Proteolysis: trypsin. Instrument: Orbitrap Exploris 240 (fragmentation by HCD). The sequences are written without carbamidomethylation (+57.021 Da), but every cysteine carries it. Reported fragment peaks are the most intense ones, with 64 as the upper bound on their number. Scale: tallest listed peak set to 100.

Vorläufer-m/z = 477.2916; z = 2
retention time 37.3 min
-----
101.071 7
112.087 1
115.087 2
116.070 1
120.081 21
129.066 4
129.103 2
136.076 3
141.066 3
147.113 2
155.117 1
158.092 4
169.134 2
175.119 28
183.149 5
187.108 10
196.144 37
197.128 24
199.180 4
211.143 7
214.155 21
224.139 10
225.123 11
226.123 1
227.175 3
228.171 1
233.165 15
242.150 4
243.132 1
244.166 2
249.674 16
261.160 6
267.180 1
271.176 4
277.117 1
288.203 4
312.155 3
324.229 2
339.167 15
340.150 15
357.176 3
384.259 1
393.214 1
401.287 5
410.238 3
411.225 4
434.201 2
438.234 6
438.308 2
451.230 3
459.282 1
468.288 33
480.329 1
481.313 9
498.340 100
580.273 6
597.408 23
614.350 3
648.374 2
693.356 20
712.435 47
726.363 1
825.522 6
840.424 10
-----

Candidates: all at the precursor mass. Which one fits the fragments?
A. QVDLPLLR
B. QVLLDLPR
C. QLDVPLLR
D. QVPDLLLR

Choice C (QLDVPLLR). Matched b and y fragment ions: 6 for A, 2 for B, 10 for C and 4 for D.

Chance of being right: 99%
Peak assignments: 175.119 = y1, 288.203 = y2, 401.287 = y3, 498.340 = y4, 249.674 = y4++, 597.408 = y5, 712.435 = y6, 825.522 = y7, 242.150 = b2, 357.176 = b3, 158.092 = y1-NH3, 271.176 = y2-NH3, 384.259 = y3-NH3, 480.329 = y4-H2O, 481.313 = y4-NH3, 224.139 = b2-H2O, 225.123 = b2-NH3, 339.167 = b3-H2O, 340.150 = b3-NH3, 438.234 = b4-H2O, 648.374 = b6-H2O, 101.071 = a1, 214.155 = a2, 468.288 = parent-H2O++, 169.134 = internal-VP-CO, 183.149 = internal-PL-CO, 197.128 = internal-VP, 199.180 = internal-LL-CO, 211.143 = internal-PL, 227.175 = internal-LL, 312.155 = internal-DVP, 324.229 = internal-PLL, 112.087 = imm. R-NH3